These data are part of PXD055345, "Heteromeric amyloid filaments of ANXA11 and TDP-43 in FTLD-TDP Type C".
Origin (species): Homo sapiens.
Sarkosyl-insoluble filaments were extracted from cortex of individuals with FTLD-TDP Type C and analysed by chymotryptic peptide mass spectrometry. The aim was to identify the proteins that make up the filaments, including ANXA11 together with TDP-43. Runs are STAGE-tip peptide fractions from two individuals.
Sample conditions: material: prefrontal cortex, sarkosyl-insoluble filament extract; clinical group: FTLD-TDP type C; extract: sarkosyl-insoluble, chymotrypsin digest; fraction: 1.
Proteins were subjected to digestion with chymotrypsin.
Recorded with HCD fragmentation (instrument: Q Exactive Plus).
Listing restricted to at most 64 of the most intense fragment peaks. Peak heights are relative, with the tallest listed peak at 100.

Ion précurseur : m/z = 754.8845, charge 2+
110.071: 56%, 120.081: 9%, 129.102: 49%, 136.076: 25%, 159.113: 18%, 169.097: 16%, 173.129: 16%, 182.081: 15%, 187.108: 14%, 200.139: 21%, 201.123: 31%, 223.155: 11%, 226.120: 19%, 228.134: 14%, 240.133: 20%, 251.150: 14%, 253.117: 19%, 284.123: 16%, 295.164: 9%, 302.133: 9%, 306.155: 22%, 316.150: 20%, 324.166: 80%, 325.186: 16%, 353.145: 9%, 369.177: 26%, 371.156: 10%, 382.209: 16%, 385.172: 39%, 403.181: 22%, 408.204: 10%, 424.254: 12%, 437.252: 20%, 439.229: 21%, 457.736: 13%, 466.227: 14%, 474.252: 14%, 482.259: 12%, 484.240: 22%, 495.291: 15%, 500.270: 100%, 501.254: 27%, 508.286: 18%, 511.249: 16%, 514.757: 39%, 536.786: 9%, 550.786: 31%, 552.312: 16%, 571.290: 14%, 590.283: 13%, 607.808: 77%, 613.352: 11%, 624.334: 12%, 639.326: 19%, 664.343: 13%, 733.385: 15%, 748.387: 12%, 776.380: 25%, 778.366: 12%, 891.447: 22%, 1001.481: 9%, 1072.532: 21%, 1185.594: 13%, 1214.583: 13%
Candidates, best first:
* SVHIAMHPQVNIY	firm
Molecular formula: C68H105N19O18S | Mass error: -4.1 ppm | Explained intensity: 44% | Taxon: Homo sapiens
Ion assignments:
110.071: 56% <H immonium>, 120.081: 9% <unknown>, 129.102: 49% <unknown>, 136.076: 25% <Y immonium>, 159.113: 18% <a2>, 169.097: 16% <b2-H2O>, 173.129: 16% <unknown>, 182.081: 15% <y1>, 187.108: 14% <b2>, 200.139: 21% <unknown>, 201.123: 31% <unknown>, 223.155: 11% <unknown>, 226.120: 19% <unknown>, 228.134: 14% <unknown>, 240.133: 20% <unknown>, 251.150: 14% <unknown>, 253.117: 19% <unknown>, 284.123: 16% <unknown>, 295.164: 9% <y2>, 302.133: 9% <unknown>, 306.155: 22% <b3-H2O>, 316.150: 20% <unknown>, 324.166: 80% <b3>, 325.186: 16% <PQV internal>, 353.145: 9% <unknown>, 369.177: 26% <unknown>, 371.156: 10% <unknown>, 382.209: 16% <unknown>, 385.172: 39% <unknown>, 403.181: 22% <unknown>, 408.204: 10% <unknown>, 424.254: 12% <unknown>, 437.252: 20% <b4>, 439.229: 21% <PQVN internal>, 457.736: 13% <unknown>, 466.227: 14% <unknown>, 474.252: 14% <unknown>, 482.259: 12% <unknown>, 484.240: 22% <unknown>, 495.291: 15% <unknown>, 500.270: 100% <unknown>, 501.254: 27% <b9++>, 508.286: 18% <b5>, 511.249: 16% <unknown>, 514.757: 39% <unknown>, 536.786: 9% <unknown>, 550.786: 31% <b10++>, 552.312: 16% <PQVNI internal>, 571.290: 14% <unknown>, 590.283: 13% <unknown>, 607.808: 77% <b11++>, 613.352: 11% <unknown>, 624.334: 12% <unknown>, 639.326: 19% <b6>, 664.343: 13% <b12++>, 733.385: 15% <y6>, 748.387: 12% <a7>, 776.380: 25% <b7>, 778.366: 12% <unknown>, 891.447: 22% <unknown>, 1001.481: 9% <b9>, 1072.532: 21% <y9>, 1185.594: 13% <y10>, 1214.583: 13% <unknown>